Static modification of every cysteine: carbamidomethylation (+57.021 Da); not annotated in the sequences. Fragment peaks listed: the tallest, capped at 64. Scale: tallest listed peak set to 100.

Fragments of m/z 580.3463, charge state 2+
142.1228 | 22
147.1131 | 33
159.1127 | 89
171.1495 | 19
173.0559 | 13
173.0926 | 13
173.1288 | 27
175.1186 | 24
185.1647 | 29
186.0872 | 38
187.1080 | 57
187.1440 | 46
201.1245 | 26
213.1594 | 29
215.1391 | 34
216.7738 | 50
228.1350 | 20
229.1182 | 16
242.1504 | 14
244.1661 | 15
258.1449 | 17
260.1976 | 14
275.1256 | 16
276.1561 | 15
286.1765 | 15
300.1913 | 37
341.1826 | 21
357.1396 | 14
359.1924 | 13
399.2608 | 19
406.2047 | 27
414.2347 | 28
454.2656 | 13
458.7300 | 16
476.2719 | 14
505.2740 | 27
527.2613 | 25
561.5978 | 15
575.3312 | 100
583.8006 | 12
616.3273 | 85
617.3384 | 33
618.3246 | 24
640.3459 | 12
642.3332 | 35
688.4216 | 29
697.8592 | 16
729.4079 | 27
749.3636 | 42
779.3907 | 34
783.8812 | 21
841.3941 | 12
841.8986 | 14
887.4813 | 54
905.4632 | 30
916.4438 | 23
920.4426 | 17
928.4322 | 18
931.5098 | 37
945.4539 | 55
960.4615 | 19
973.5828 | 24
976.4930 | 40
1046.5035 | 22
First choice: SVTALLPPHPK
Est. probability: 95%
Competing matches: n/a
Error: +1.7 ppm; Intensity explained: 24%; Neutral mass: 1158.678 Da; Order not fixed by the main ion series: S1-V2, T3-A4, P7-H9
Matched peaks: y1 at 147.1131, a2 at 159.1127, b2 at 187.1080, y2 at 244.1661, internal-TAL at 286.1765, b4-H2O at 341.1826, b4 at 359.1924, internal-TALL at 399.2608, b5-H2O at 454.2656, y5 at 575.3312, y6 at 688.4216, y9 at 973.5828

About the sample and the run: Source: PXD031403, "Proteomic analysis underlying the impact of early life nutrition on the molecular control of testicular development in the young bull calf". The biological source of the sample is Bos taurus. Conditions of this sample: material: testes parenchyma. Digestion: trypsin. Instrument: Q Exactive (fragmentation by HCD).